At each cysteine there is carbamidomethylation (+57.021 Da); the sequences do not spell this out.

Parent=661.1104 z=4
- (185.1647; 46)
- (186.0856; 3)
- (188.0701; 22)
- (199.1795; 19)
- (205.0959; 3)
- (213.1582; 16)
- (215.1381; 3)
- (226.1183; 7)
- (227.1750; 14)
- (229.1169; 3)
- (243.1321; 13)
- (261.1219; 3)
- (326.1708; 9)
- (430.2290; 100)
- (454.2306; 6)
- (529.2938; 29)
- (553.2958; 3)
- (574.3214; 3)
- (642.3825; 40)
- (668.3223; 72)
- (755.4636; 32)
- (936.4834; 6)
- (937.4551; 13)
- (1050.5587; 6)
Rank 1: IVPLDQVDPQSSPYFSLIIVPGEK
ID confidence: 0.60
Also possible: something unlisted - 0.40
Observed mass: 2640.412 Da
Annotated peaks: {"a2+": 185.16, "int(LI-CO)": 199.18, "b2+": 213.16, "int(PQ)": 226.12, "int(LI)": 227.18, "int(LD)": 229.12, "int(PY)": 261.12, "int(PLD)": 326.17, "y4+": 430.23, "int(PLDQ)": 454.23, "y5+": 529.29, "int(PLDQV)": 553.30, "y6+": 642.38, "int(PLDQVD)": 668.32, "y7+": 755.46}

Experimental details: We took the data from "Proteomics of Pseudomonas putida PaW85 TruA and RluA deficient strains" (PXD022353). Taxonomy: Pseudomonas putida KT2440. Recorded for this sample: strain: PaW85 (KT2440 isogenic); material: whole cells; genotype: truA deletion; medium: M9 glucose + casamino acids; time: mid-log phase. Proteolysis: trypsin. Measured on LTQ Orbitrap XL.